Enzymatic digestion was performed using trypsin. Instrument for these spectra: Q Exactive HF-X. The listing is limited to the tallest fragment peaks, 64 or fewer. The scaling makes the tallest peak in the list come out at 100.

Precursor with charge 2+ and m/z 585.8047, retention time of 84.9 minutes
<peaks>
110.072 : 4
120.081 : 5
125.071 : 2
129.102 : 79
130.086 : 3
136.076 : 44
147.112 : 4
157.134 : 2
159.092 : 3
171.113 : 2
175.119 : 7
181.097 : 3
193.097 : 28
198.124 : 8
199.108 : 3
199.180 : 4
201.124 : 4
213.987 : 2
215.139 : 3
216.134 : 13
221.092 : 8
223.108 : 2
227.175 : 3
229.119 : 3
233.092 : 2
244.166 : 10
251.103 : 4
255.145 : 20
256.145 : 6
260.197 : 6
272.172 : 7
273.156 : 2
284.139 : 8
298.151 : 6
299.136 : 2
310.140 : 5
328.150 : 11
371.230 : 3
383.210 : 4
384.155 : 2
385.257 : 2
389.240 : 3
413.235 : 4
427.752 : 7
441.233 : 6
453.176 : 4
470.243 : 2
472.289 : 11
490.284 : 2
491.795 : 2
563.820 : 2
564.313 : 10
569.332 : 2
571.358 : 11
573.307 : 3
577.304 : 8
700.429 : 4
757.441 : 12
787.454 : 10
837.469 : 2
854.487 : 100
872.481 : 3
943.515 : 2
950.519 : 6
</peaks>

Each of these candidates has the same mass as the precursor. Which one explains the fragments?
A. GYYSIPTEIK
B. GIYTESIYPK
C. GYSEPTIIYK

GYYSIPTEIK (A).

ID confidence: very high, 99%
Interpreted peaks:
* 147.112 = y1 +K
* 260.197 = y2 +I
* 389.240 = y3 +E
* 490.284 = y4 +T
* 700.429 = y6 +IP
* 787.454 = y7 +S
* 950.519 = y8 +Y
* 221.092 = b2 +GY
* 384.155 = b3 +Y
* 129.102 = y1-H2O
* 130.086 = y1-NH3
* 371.230 = y3-H2O
* 569.332 = y5-H2O
* 453.176 = b4-H2O
* 193.097 = a2
* 310.140 = int. PTE-H2O
* 328.150 = int. PTE
* 441.233 = int. IPTE
* 136.076 = imm Y